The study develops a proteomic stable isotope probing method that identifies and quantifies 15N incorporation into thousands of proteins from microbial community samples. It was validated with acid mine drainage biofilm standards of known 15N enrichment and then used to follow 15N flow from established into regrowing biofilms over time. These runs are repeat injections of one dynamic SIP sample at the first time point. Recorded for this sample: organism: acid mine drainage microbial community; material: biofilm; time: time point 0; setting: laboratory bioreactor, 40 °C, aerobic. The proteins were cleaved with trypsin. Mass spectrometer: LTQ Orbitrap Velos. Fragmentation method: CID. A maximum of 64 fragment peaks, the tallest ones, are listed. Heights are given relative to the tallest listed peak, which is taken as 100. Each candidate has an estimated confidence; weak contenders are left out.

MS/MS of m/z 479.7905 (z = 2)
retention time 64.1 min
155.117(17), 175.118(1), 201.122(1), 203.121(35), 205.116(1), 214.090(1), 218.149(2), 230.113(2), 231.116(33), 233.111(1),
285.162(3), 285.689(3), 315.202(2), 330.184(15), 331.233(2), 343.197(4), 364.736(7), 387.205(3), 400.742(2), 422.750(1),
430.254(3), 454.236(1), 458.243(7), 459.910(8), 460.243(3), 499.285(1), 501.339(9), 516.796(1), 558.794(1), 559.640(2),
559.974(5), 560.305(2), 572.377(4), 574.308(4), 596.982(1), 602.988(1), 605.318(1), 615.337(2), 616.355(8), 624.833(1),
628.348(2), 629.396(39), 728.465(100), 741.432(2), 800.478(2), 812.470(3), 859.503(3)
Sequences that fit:
- VMVGAGLLAK | near certain
Theoretical neutral mass: 957.5681 Da
Precursor mass error: -1.7 ppm
Explained intensity: 77%
Backbone bonds with an ion: 8 of 9
Precursor neutral mass: 957.566 Da
Ions assigned:
218.149  y2 +AK
331.233  y3 +L
501.339  y5 +GL
572.377  y6 +A
629.396  y7 +G
315.202  y7^2
728.465  y8 +V
364.736  y8^2
859.503  y9 +M
430.254  y9^2
231.116  b2 +VM
330.184  b3 +V
387.205  b4 +G
458.243  b5 +A
628.348  b7 +GL
741.432  b8 +L
812.470  b9 +A
201.122  y2-NH3
203.121  a2